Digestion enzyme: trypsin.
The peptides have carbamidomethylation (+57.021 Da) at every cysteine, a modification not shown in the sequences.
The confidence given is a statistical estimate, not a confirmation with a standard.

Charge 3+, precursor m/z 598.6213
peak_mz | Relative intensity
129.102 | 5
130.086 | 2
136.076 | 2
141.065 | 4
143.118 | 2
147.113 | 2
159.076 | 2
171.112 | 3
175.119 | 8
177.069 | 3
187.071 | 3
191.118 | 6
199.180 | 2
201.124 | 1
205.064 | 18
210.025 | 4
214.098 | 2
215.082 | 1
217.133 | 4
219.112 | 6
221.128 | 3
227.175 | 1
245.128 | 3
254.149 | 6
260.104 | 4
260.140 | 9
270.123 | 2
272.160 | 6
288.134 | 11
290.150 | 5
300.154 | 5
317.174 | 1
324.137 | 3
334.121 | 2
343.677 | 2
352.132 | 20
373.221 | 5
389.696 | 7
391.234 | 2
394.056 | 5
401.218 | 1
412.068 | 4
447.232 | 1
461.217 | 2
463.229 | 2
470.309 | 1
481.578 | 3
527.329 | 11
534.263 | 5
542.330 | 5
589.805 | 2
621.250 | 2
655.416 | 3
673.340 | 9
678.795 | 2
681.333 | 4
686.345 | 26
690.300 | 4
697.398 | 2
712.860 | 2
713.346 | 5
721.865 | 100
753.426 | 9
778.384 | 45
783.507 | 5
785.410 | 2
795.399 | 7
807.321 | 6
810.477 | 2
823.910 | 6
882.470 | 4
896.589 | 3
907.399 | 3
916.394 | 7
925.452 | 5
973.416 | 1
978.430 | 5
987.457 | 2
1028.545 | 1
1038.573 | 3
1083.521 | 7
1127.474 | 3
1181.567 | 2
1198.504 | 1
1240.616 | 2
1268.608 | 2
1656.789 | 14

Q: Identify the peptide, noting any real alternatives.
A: {"M[Oxidation]GFPFCREPEGPVVR": "99%"}

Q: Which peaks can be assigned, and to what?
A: 141.07: b2-CH4SO | 159.08: int(EG-CO) | 175.12: y1 | 177.07: a2 | 187.07: int(EG) | 205.06: b2 | 217.13: int(FP-CO) | 245.13: int(FP) | 254.15: int(GPV) | 288.13: b3-CH4SO | 324.14: a3 | 334.12: b3-H2O | 352.13: b3 | 470.31: y4 | 481.58: y12+++ | 527.33: y5 | 673.34: y11++ | 690.30: int(PFCRE) | 712.86: y12-H2O++ | 713.35: y12-NH3++ | 721.87: y12++ | 753.43: y7 | 795.40: y13++ | 823.91: y14++ | 882.47: y8 | 1038.57: y9 | 1181.57: y10-NH3